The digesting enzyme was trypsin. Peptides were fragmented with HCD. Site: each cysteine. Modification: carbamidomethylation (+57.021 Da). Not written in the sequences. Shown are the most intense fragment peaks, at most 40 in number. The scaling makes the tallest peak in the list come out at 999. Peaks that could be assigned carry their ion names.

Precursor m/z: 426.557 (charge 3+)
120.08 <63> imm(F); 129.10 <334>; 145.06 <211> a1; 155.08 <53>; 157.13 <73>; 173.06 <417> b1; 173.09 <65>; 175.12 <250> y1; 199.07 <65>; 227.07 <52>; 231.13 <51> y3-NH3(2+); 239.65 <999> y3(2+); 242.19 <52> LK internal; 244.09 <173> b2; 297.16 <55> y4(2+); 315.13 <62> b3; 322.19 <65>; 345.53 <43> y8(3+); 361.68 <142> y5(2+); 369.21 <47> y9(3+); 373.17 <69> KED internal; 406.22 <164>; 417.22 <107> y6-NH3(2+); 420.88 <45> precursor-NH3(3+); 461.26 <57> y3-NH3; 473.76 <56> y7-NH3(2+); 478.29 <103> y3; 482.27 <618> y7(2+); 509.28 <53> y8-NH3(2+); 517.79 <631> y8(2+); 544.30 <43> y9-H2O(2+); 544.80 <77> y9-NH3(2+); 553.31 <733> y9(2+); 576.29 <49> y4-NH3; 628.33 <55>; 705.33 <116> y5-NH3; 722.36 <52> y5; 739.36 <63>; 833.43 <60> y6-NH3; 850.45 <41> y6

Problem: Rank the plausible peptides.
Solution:
1. (carb)-EAALKEDFRR, 0.99